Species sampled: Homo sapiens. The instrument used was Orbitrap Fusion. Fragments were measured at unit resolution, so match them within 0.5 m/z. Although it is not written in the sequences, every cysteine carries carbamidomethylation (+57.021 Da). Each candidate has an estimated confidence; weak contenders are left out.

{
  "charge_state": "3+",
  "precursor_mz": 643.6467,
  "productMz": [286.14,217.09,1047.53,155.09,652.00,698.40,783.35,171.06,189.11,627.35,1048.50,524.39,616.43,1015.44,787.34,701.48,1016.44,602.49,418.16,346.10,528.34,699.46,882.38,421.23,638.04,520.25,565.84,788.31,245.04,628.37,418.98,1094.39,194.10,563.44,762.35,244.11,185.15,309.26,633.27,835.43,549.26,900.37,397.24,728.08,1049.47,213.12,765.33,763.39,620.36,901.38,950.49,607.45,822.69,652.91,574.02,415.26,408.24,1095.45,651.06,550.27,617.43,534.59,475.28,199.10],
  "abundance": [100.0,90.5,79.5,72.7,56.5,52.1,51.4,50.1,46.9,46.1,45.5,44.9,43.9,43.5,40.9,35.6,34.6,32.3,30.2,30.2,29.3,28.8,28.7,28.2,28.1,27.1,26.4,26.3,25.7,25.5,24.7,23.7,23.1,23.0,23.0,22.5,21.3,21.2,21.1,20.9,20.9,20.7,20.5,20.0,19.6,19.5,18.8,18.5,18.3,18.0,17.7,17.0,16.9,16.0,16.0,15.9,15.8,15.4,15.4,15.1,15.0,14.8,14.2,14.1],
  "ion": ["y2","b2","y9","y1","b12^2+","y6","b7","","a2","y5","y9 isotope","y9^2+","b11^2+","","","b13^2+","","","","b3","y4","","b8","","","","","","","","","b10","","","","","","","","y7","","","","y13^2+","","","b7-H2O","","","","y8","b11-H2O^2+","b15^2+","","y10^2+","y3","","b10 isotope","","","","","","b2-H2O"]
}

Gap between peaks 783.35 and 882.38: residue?
A gap of 99.03 fits valine (V), residue mass 99.07.

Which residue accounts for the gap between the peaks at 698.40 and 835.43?
A gap of 137.03 fits histidine (H), residue mass 137.06.

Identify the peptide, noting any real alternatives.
{"TDEEGK[+8.0142]DVPDHAVLEMK[+8.0142]": 0.99}